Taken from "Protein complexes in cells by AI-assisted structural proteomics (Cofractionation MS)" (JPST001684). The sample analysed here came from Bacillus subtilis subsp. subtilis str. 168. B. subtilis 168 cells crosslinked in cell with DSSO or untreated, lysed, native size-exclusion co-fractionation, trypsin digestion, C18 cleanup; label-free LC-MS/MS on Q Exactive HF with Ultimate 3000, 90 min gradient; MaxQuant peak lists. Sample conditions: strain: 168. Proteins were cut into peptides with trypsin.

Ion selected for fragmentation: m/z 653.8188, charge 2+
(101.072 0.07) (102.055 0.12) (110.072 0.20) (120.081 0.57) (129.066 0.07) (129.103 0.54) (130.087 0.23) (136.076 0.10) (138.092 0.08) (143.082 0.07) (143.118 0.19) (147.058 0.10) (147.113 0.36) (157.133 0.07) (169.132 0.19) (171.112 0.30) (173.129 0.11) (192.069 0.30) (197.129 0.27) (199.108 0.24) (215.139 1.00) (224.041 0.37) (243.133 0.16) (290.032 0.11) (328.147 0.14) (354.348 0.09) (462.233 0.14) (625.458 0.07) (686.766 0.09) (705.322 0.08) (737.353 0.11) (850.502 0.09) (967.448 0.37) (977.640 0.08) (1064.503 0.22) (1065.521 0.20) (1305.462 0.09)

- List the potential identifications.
  ELPTEFQWEK
Conf.: 0.99

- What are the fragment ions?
  101.072 is immonium Q, 102.055 is a1+, 120.081 is immonium F, 129.103 is y1-H2O+, 130.087 is y1-NH3+, 147.113 is y1+, 171.112 is internal PT-CO, 199.108 is internal PT, 215.139 is a2+, 243.133 is b2+, 328.147 is internal PTE, 462.233 is y3+, 737.353 is y5+, 967.448 is y7+, 1064.503 is y8+

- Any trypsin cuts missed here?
  There are none.

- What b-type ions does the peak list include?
  b2.